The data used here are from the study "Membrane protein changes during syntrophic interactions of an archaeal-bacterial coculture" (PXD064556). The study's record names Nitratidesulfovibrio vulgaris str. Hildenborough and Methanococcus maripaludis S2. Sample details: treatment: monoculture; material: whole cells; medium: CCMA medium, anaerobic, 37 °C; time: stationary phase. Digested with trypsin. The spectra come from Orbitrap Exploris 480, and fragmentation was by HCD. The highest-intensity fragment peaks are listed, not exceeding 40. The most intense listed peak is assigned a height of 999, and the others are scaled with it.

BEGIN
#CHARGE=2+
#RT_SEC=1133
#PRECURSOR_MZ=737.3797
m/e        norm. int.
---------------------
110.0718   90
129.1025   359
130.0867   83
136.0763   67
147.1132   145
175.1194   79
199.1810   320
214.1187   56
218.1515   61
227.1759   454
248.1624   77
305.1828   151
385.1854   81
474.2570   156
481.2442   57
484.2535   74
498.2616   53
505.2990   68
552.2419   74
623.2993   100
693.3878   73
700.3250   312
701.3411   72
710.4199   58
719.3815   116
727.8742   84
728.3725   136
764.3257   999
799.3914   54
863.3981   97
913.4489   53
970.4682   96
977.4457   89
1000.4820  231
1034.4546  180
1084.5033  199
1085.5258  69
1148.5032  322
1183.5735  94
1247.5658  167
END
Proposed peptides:
1) ILVNGNVPDTEM[+15.9949]R [90%]
Theoretical neutral mass: 1472.7293 Da
Share of listed intensity explained: 63%
Backbone bonds with an ion: 8 of 12
Species: Methanococcus maripaludis
Stretches of unproven order: P8-D9, T10-M12
Peak labels: 175.12 -> y1, 199.18 -> a2, 214.12 -> int VN, 227.18 -> b2, 385.19 -> int VNGN, 552.24 -> y4, 693.39 -> b7-NH3, 700.33 -> y6-CH4SO, 710.42 -> b7, 728.37 -> p-H2O^2, 764.33 -> y6, 799.39 -> y7-CH4SO, 863.40 -> y7, 977.45 -> y8, 1034.45 -> y9, 1084.50 -> y10-CH4SO, 1148.50 -> y10, 1183.57 -> y11-CH4SO, 1247.57 -> y11